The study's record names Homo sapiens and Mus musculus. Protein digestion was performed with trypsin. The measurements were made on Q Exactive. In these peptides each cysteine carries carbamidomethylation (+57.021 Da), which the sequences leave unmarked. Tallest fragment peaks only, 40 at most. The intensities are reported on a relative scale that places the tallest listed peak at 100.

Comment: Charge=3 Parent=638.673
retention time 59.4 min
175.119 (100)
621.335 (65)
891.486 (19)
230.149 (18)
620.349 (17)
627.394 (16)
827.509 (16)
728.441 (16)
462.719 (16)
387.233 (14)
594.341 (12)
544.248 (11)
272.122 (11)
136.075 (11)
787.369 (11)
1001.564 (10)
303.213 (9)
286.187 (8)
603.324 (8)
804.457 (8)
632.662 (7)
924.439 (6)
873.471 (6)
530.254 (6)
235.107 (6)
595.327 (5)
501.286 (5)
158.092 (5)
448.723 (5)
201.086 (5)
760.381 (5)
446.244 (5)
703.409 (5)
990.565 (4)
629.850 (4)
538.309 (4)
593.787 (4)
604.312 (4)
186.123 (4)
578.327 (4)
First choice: MGGGKGAIDHYVTPVKAGR, probability 90%
Calculated monoisotopic mass: 1912.9942 Da; Cleavages seen: 6 of 18; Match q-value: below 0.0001; Protein match: Large ribosomal subunit protein uL16m (MRPL16, Q9NX20); Neutral mass: 1912.997 Da
Fragment ions:
mz,ion
175.119,y1
627.394,y6
728.441,y7
827.509,y8
990.565,y9
787.369,b9
924.439,b10
462.719,b10 2+
544.248,b11 2+
593.787,b12 2+
158.092,y1-NH3
632.662,precursor-H2O 3+
186.123,GK internal
136.075,imm(Y)